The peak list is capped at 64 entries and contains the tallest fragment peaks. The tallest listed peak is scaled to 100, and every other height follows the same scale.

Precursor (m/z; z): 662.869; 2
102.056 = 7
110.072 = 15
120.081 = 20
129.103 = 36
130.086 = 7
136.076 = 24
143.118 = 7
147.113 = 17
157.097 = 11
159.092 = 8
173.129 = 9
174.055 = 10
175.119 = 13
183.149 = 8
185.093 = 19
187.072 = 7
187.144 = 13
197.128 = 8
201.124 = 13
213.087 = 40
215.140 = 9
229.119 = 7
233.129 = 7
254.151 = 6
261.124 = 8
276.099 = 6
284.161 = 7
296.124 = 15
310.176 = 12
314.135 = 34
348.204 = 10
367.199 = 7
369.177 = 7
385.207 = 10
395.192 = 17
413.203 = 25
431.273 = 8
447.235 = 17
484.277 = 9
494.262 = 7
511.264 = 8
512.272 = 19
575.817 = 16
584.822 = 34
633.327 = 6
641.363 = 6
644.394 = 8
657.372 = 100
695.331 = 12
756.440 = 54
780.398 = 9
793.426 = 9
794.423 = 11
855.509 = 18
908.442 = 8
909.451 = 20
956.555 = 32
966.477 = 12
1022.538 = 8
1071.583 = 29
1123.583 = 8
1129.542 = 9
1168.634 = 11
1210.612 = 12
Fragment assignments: y1 +K (147.113) | y2 +Y (310.176) | y3 +H (447.235) | y5 +PL (657.372) | y6 +V (756.440) | y7 +V (855.509) | y8 +T (956.555) | y9 +D (1071.583) | y10 +P (1168.634) | y10++ (584.822) | b1 +(+43.01)-L (157.097) | b2 +P (254.151) | b3 +D (369.177) | y1-NH3 (130.086) | y10-H2O++ (575.817) | a1 (129.103) | internal TV-CO (173.129) | internal PD-CO (185.093) | internal VP (197.128) | internal TV (201.124) | internal PD (213.087) | internal PDT-H2O (296.124) | internal PDT (314.135) | internal PLH (348.204) | internal PDTV (413.203) | internal PLHY (511.264) | internal PDTVV (512.272) | H immonium (110.072) | Y immonium (136.076)
Putative IDs:
#1 (+43.01)-LPDTVVPLHYK, 90%
Chemical formula: C62H97N15O17 | Intensity explained: 66% | Cleavages seen: 9 of 10 | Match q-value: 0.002 | Observed mass: 1323.723 Da | Residues the ladder does not order: P7-L8

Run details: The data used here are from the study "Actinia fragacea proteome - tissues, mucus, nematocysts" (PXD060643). Organism(s): Actinia fragacea. Sample conditions: extract: SDT buffer protein extract, trypsin digest. The digestion used trypsin. The instrument was Q Exactive HF, and the fragmentation method was HCD.